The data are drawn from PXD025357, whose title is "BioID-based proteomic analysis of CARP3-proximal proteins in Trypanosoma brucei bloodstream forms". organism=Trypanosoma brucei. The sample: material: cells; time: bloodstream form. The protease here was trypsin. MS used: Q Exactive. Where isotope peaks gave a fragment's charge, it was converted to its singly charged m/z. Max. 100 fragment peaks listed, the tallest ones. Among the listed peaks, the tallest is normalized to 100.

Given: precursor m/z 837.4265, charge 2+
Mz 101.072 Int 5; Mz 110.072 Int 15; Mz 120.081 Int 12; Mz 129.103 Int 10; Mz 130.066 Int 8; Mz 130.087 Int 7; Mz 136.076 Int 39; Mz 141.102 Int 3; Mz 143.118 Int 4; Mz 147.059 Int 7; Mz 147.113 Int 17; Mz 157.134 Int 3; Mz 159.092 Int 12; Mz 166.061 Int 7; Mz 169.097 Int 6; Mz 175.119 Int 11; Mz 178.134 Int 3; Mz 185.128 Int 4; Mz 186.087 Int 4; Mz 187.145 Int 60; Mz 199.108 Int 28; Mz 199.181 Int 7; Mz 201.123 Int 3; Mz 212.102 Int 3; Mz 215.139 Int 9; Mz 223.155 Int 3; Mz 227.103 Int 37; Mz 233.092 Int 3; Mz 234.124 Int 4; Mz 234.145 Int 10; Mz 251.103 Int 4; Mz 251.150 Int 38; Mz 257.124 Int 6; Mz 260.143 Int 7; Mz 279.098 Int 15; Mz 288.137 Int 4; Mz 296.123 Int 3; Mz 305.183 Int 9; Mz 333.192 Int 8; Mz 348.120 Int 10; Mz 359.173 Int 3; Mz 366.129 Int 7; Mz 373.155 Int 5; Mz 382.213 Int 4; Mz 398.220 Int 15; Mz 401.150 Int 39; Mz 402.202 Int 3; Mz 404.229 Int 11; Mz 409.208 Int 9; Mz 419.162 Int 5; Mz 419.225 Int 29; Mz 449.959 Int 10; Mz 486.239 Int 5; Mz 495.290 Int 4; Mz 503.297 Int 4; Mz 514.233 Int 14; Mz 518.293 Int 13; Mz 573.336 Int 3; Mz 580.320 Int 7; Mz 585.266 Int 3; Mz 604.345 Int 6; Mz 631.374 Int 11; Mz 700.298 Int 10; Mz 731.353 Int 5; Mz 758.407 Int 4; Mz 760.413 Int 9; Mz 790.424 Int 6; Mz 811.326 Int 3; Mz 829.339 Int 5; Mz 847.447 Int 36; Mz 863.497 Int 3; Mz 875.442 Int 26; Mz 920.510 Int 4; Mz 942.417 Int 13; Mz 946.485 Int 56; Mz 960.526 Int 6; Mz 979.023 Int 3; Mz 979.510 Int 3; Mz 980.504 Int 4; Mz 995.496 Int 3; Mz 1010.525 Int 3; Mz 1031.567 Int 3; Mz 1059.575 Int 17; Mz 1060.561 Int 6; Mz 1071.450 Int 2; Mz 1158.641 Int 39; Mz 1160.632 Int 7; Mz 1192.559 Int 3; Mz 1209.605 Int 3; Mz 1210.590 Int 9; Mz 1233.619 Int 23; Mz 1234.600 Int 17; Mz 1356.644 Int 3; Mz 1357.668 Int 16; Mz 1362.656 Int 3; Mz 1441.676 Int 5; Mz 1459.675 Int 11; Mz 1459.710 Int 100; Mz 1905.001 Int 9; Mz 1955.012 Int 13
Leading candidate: TLPEC[Propionamide]LADEIVNASK
Chance of being right: 0.90
Modifications: propionamide on C5
Chemical formula: C71H120N18O26S
Calculated mass: 1672.8342 Da
Precursor error: +2.5 ppm
Backbone bonds with an ion: 13 of 14
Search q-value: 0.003
Observed mass: 1672.838 Da
Residues the ladder does not order: T1-L2
Fragment ions: 147.113: y1 | 234.145: y2 | 305.183: y3 | 419.225: y4 | 518.293: y5 | 631.374: y6 | 760.413: y7 | 875.442: y8 | 946.485: y9 | 1059.575: y10 | 1233.619: y11 | 1362.656: y12 | 1459.710: y13 | 215.139: b2 | 129.103: y1-H2O | 130.087: y1-NH3 | 402.202: y4-NH3 | 187.145: a2 | 359.173: internal-C[Propionamide]LA | 401.150: internal-PEC[Propionamide] | 514.233: internal-LPEC[Propionamide] | 585.266: internal-PEC[Propionamide]LA | 700.298: internal-PEC[Propionamide]LAD